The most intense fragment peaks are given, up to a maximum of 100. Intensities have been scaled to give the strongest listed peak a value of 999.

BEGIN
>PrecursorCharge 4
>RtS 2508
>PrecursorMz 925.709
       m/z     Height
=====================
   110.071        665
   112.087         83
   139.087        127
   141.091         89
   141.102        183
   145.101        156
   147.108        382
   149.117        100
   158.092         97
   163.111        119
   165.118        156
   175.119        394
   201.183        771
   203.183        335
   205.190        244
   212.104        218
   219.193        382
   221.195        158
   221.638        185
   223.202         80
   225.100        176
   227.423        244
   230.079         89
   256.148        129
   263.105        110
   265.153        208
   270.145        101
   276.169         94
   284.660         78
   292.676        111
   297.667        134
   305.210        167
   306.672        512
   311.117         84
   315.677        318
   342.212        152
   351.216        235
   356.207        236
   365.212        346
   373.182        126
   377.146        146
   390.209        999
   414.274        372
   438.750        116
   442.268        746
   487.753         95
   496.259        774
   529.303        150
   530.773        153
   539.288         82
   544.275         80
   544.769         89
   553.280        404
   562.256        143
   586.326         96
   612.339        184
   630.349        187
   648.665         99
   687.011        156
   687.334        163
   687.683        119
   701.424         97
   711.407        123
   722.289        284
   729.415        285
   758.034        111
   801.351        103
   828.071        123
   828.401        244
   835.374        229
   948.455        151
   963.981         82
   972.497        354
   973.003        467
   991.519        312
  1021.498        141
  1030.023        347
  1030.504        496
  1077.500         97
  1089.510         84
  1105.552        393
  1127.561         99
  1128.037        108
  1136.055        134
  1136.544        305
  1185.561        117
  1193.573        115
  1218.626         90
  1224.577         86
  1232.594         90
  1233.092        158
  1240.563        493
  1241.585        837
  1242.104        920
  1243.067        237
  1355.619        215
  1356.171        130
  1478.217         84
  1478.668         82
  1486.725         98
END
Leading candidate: (+304.21)-HSTVFDNLPNPDDRK(+304.21)DYELLC(+57.02)GDNTR (0.99)
PTMs: an iTRAQ 8-plex tag on the N-terminus, an iTRAQ 8-plex tag on K15 and carbamidomethylation on C21
Molecular formula: C144[13C]14H247N45[15N]2O53S
Monoisotopic mass: 3698.8208 Da
Bonds covered: 20 of 25
Observed mass: 3698.807 Da
Residues whose order the peaks leave open: P9-N10, P11-D12, R14-D16, G22-D23
Matched peaks: 175.119 y1, 276.169 y2, 390.209 y3, 562.256 y5, 722.289 y6, 835.374 y7, 948.455 y8, 1077.500 y9, 1240.563 y10, 972.497 y13++, 648.665 y13+++, 1030.023 y14++, 687.011 y14+++, 1136.055 y16++, 1241.585 y18++, 828.071 y18+++, 442.268 b1, 221.638 b1++, 529.303 b2, 265.153 b2++, 630.349 b3, 315.677 b3++, 729.415 b4, 365.212 b4++, 438.750 b5++, 991.519 b6, 496.259 b6++, 1105.552 b7, 553.280 b7++, 1218.626 b8, 158.092 y1-NH3, 373.182 y3-NH3, 963.981 y13-NH3++, 1021.498 y14-NH3++, 1232.594 y18-H2O++, 1233.092 y18-NH3++, 256.148 b2-H2O++, 612.339 b3-H2O, 306.672 b3-H2O++, 711.407 b4-H2O, 356.207 b4-H2O++, 544.275 b7-H2O++, 544.769 b7-NH3++, 414.274 a1, 701.424 a4, 212.104 internal-PN, 377.146 internal-FDN, 110.071 immonium H, 112.087 immonium R-NH3, 305.210 tag ion, 828.401 y18+++ iso1, 973.003 y13++ iso1

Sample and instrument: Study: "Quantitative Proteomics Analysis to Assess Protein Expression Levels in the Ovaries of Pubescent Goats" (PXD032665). In terms of species, the sample is from Capra hircus. Experimental condition: strain: Anhui white goat; material: ovary; itraq mix: prepubertal and pubertal ovaries. Protein digestion was performed with trypsin. Run on Q Exactive HF.